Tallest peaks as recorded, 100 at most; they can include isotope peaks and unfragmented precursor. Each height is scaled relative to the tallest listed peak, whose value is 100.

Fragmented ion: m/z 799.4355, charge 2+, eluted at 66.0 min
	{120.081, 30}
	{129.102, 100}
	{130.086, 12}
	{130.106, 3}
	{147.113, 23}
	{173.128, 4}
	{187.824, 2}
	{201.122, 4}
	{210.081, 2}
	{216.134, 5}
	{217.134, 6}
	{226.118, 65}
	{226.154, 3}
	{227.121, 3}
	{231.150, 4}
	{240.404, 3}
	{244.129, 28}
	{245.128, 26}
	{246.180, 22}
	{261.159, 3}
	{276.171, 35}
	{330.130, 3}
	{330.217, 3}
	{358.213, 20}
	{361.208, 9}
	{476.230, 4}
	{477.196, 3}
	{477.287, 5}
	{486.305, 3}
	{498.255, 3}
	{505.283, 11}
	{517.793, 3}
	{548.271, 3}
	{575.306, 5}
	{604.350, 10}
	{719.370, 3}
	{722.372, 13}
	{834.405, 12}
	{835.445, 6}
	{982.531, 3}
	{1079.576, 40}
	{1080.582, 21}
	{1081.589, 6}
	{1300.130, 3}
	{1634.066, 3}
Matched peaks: 120.081 immonium F | 129.102 y1-H2O | 130.086 y1-NH3 | 130.106 y1-H2O isotope | 147.113 y1 | 216.134 a2 | 217.134 PF-CO internal | 226.118 b2-H2O | 226.154 KP internal | 227.121 b2-H2O isotope | 244.129 b2 | 245.128 PF internal | 246.180 y2 | 261.159 IF internal | 276.171 FK internal | 330.130 VDD internal | 358.213 PFI internal | 361.208 y3 | 476.230 y4 | 477.196 FVDD internal | 486.305 IFKP internal | 505.283 PFIF internal | 575.306 y5 | 604.350 y10++ | 722.372 y6 | 835.445 y7 | 982.531 y8 | 1079.576 y9 | 1080.582 y9 isotope | 1081.589 y9 2nd isotope
Peptide matches:
#1 (carb)-SIFKPFIFVDDVK (confidence 0.99)
PTMs: carbamylation on the N-terminus
Elemental formula: C78H116N16O20
Calculated monoisotopic mass: 1596.8552 Da
Intensity explained: 90%
Bonds covered: 11 of 12
Measured neutral mass: 1596.856 Da
Order not shown by the fragments: S1-I2

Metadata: The specimen is from Homo sapiens. Recorded for this sample: material: lung tissue; clinical group: lung squamous cell carcinoma tumor; method: label-free LC-MS/MS, Q Exactive, basic reversed-phase fractionation; fraction: bRPLC fraction 07. Digestion was done with trypsin. Tandem mass spectra were obtained by HCD.